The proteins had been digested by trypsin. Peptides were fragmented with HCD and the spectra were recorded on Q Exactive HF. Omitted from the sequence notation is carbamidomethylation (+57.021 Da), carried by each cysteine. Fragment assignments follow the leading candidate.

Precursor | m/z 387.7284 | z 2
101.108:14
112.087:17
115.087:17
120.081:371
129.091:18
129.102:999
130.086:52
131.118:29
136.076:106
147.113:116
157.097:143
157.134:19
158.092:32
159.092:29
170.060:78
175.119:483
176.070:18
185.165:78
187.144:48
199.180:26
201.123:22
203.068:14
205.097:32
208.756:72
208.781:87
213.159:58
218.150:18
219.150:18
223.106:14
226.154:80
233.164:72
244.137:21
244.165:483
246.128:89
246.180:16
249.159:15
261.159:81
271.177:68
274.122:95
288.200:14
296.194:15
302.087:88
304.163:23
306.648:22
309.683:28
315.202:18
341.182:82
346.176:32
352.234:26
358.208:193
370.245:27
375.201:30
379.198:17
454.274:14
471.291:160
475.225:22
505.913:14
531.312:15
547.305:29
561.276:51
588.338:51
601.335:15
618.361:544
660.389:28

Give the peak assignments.
101.11: K immonium
120.08: F immonium
129.10: a2
130.09: y1-NH3
147.11: y1
157.10: b2
226.15: y2-H2O
233.16: internal-FL-CO
244.17: y2
261.16: internal-FL
304.16: b3
309.68: y5++
341.18: y3-NH3
358.21: y3
375.20: internal-FLN
471.29: y4
601.34: y5-NH3
618.36: y5

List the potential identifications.
GVFLNPK - confident, 99%

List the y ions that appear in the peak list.
y1, y2, y3, y4 and y5.